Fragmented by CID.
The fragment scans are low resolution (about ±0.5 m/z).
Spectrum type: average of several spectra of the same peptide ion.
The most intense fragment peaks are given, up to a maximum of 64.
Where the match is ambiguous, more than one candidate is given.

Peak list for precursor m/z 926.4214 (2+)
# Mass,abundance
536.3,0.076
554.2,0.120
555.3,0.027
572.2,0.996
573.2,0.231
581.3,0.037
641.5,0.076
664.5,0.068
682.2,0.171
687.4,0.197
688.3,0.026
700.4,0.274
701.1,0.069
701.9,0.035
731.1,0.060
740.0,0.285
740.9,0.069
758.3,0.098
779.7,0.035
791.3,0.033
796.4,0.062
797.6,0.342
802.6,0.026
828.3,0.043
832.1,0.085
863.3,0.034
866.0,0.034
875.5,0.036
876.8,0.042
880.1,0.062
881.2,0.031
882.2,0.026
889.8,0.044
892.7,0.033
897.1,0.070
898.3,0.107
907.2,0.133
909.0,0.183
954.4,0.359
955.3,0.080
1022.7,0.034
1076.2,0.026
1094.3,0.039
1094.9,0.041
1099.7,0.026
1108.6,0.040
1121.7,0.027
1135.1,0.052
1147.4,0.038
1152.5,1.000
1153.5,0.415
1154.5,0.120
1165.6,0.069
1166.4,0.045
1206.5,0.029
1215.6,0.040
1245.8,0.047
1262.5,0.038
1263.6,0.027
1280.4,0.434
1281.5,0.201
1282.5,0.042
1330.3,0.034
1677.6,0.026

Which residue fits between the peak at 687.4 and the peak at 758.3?
For a gap of 70.9, the match is alanine (A), with residue mass 71.0.

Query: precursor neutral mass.
First m/z − 1.00728, then × 2: 1850.828 Da.

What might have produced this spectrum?
EEDPTQPTPVADPGNER (confidence 0.99)

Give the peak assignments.
y6 687.4, y7 758.3, y9 954.4, y11 1152.5, y14²⁺ 740.0, y15²⁺ 797.6, b6 700.4, b8 898.3, b10 1094.3, b11 1165.6, b16 1677.6, b6-H2O 682.2, b11-H2O 1147.4, b5-H2O or y5-H2O 554.2, y5 or b5 572.2, y12 or b12 1280.4, y6 iso1 688.3, y9 iso1 955.3, y11 iso1 1153.5, b11 iso1 1166.4

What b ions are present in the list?
b6, b8, b10, b11 and b16.